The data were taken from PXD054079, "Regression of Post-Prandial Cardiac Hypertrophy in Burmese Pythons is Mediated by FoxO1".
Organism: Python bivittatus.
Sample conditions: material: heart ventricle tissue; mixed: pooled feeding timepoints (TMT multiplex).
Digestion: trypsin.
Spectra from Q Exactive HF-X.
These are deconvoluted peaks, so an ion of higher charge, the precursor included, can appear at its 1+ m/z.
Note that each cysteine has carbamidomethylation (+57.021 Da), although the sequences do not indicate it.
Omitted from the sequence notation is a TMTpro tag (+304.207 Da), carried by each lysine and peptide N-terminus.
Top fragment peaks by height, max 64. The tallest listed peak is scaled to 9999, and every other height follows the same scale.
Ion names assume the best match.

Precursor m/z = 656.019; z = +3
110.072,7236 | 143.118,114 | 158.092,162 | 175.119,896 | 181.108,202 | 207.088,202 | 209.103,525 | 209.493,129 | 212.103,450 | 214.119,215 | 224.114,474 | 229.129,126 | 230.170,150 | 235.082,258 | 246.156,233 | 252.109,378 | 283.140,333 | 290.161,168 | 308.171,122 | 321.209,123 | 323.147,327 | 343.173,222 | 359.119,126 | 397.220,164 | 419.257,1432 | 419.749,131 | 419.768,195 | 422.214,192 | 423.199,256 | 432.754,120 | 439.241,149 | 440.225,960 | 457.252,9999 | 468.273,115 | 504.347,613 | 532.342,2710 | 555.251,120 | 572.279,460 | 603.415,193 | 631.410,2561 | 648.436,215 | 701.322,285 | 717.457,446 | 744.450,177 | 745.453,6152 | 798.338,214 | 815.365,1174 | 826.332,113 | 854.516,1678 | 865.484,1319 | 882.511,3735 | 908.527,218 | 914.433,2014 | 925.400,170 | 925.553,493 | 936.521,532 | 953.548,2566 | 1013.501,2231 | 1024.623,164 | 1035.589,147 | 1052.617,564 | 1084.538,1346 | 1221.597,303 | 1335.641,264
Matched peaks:
175.119	y1
246.156	y2
457.252	y4
229.129	y4^2
572.279	y5
701.322	y6
815.365	y7
914.433	y8
1013.501	y9
1084.538	y10
1221.597	y11
1335.641	y12
419.257	b1
532.342	b2
631.410	b3
745.453	b4
882.511	b5
953.548	b6
1052.617	b7
158.092	y1-NH3
343.173	y3-NH3
439.241	y4-H2O
440.225	y4-NH3
555.251	y5-NH3
798.338	y7-NH3
865.484	b5-NH3
432.754	b5-H2O^2
936.521	b6-NH3
468.273	b6-H2O^2
1035.589	b7-NH3
504.347	a2
603.415	a3
717.457	a4
854.516	a5
925.553	a6
1024.623	a7
181.108	internal HA-CO
209.103	internal HA
212.103	internal PN
214.119	internal VN
224.114	internal NH-CO
252.109	internal NH
283.140	internal PNA
308.171	internal HAV
323.147	internal NHA
359.119	internal NED
422.214	internal VNHA
110.072	H immonium
Peptide: NIVNHAVVNEDPNAR - 0.99
Mods: only the fixed ones
Chemical formula: C77[13C]7H137N25[15N]2O27
Calculated mass: 1965.0353 Da
Share of listed intensity explained: 95%
Neutral mass: 1965.035 Da
Residues whose order the peaks leave open: P12-N13